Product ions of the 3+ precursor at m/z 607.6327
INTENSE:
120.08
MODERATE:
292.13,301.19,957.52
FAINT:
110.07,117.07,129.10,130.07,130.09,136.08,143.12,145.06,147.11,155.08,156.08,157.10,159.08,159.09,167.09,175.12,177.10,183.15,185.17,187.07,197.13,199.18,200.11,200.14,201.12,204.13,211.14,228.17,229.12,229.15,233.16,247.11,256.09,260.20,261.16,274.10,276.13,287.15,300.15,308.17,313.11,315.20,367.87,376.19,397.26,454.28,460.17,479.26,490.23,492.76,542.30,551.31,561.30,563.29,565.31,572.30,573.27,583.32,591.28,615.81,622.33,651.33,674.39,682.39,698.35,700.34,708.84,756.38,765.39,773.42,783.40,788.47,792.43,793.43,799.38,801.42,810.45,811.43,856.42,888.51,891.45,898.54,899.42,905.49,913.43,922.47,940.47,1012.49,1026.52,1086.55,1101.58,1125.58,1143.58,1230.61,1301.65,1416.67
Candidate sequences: {"SGFIDASGEFQVEH[Carbamidomethyl]IK": "60%", "SGFIDASGEFQVE[Carbamidomethyl]HIK": "15%", "another sequence or form": "25%"}
Localization is not certain.
Peak identities (first sequence): 110.07 (immonium H); 117.07 (a2+); 120.08 (immonium F); 129.10 (y1-H2O+); 130.09 (y1-NH3+); 145.06 (b2+); 147.11 (y1+); 159.08 (AS internal); 187.07 (DA internal); 201.12 (ID-CO internal); 229.12 (ID internal); 233.16 (FI-CO internal); 256.09 (DAS-H2O internal); 260.20 (y2+); 261.16 (FI internal); 274.10 (DAS internal); 276.13 (FQ internal); 292.13 (b3+); 300.15 (IDA internal); 308.17 (H[Carbamidomethyl]I internal); 376.19 (FID internal); 454.28 (y3+); 479.26 (y7++); 563.29 (y9-H2O++); 565.31 (y4-H2O+); 572.30 (y9++); 573.27 (b6-H2O+); 583.32 (y4+); 591.28 (b6+); 615.81 (y10++); 651.33 (y11++); 682.39 (y5+); 708.84 (y12++); 756.38 (y13-H2O++); 765.39 (y13++); 792.43 (y6-H2O+); 793.43 (y6-NH3+); 810.45 (y6+); 957.52 (y7+); 1086.55 (y8+); 1125.58 (y9-H2O+); 1143.58 (y9+); 1230.61 (y10+); 1301.65 (y11+); 1416.67 (y12+)

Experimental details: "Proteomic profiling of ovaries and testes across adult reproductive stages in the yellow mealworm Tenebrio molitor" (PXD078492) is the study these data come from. The sample is from Tenebrio molitor. The protease here was trypsin. Fragmentation was carried out by HCD, with Q Exactive HF as the instrument.